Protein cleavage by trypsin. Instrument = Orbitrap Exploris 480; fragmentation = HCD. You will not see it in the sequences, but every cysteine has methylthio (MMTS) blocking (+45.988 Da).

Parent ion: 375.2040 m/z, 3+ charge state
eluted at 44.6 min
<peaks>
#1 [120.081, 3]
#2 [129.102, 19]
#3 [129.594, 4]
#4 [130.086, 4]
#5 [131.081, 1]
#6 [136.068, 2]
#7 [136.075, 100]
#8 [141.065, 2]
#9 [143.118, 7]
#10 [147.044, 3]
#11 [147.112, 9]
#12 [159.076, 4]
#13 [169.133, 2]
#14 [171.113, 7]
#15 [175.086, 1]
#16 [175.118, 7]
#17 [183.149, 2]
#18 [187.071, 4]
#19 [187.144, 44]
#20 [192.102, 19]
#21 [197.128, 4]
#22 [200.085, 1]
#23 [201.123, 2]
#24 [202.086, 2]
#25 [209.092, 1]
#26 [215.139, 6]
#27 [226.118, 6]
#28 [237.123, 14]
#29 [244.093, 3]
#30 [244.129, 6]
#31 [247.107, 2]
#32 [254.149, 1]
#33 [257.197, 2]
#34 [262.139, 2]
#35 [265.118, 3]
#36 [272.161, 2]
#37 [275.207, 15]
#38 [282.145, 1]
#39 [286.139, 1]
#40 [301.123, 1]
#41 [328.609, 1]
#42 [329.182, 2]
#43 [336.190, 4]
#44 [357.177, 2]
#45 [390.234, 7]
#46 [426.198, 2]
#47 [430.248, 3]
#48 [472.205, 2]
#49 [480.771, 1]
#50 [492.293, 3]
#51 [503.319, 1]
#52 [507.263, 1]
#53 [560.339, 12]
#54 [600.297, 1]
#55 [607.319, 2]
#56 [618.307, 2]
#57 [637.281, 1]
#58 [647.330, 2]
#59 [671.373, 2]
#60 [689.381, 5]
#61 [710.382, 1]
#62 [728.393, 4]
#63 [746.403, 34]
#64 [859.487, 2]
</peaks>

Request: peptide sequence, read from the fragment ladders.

The precursor is at m/z 375.2040, its charge is 3+, and its neutral mass is 1122.590 Da.

Here is the y series, read from the C-terminus and starting from water plus a proton (19.018):
y1 147.112: +128.094 = K
y2 275.207: +128.095 = K
y3 390.234: +115.027 = D
y4 503.319: +113.085 = L/I
y5 560.339: +57.020 = G
y6 689.381: +129.042 = E
y7 746.403: +57.022 = G
y8 859.487: +113.084 = L/I
The last y ion falls 264.11 short of MH+, which corresponds to maybe T + Y; order not shown

Combined: [264.11]LGEGLDKK. These steps give only the mass of each gap. Leu and Ile weigh the same, so both are written L.

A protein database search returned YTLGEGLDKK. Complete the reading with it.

264.11 = YT (calculated 264.111)
Calculated mass 1122.592 Da; observed 1122.590 Da.

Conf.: secure, 99%
Ions assigned:
129.102 → y1-H2O+
129.594 → y2-NH3++
130.086 → y1-NH3+
136.075 → imm. Y
143.118 → LG-CO internal
147.112 → y1+
159.076 → GE-CO internal
171.113 → LG internal
187.071 → GE internal
187.144 → TL-CO internal
197.128 → TL-H2O internal
215.139 → TL internal
237.123 → a2+
244.093 → GEG internal
244.129 → DK internal
247.107 → b2-H2O+
257.197 → y2-H2O+
265.118 → b2+
272.161 → y5-NH3++
275.207 → y2+
286.139 → GLD internal
336.190 → y6-H2O++
357.177 → LGEG internal
390.234 → y3+
430.248 → y8++
480.771 → y9++
503.319 → y4+
560.339 → y5+
671.373 → y6-H2O+
689.381 → y6+
728.393 → y7-H2O+
746.403 → y7+
859.487 → y8+